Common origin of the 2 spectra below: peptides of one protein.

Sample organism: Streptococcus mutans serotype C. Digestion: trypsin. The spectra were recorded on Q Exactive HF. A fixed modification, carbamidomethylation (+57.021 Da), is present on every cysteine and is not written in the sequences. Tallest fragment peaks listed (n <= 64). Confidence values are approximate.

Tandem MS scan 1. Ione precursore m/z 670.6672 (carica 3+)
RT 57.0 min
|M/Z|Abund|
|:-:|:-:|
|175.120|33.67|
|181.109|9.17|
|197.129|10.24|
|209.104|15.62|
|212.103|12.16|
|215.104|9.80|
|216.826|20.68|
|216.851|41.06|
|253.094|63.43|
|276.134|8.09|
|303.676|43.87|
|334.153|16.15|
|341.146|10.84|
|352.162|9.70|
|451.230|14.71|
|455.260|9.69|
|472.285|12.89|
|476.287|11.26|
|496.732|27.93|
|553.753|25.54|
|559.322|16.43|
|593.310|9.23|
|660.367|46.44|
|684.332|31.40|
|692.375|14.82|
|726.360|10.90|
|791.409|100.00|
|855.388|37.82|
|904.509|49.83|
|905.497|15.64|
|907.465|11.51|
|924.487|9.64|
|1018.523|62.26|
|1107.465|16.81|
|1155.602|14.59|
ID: HDVVFQEHNIMTSPLSR
Conf.: 0.99
Fragment matches: 791.41 is y7 | 253.09 is b2 | 1018.52 is y9 | 904.51 is y8 | 660.37 is y6 | 855.39 is b7 | 175.12 is y1 | 496.73 is b8(2+) | 553.75 is b9(2+) | 559.32 is y5 | 334.15 is b3-H2O | 451.23 is b4 | 1155.60 is y10 | 472.29 is y4 | 726.36 is b6 | 215.10 is internal DV | 352.16 is b3 | 455.26 is y4-NH3 | 276.13 is internal FQ

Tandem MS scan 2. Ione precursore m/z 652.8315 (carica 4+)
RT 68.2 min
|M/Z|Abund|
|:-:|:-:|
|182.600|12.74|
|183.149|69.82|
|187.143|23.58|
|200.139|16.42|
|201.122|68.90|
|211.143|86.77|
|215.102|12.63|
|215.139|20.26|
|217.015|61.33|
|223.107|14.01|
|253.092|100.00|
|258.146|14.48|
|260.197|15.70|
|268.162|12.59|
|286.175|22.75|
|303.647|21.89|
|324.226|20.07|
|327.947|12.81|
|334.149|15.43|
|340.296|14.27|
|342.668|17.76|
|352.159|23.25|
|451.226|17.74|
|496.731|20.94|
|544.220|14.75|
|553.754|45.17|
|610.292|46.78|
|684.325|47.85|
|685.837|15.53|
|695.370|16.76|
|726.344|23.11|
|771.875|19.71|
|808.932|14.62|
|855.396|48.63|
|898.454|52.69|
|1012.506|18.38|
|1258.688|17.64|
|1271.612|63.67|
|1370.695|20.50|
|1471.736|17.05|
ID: HDVVFQEHNIMTSPLSRDELLK
Conf.: 0.90
Fragment matches: 253.09 is b2 | 855.40 is b7 | 610.29 is b10(2+) | 553.75 is b9(2+) | 187.14 is y3(2+) | 352.16 is b3 | 726.34 is b6 | 496.73 is b8(2+) | 451.23 is b4 | 1258.69 is y11 | 695.37 is y12(2+) | 260.20 is y2 | 334.15 is b3-H2O | 808.93 is y14(2+)

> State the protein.
Global transcriptional regulator Spx (spx, Q8DU17).

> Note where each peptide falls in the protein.
HDVVFQEHNIMTSPLSR (23-39), HDVVFQEHNIMTSPLSRDELLK (23-44).

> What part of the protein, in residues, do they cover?
The peptides include 22 of the 137 residues of the protein (16%).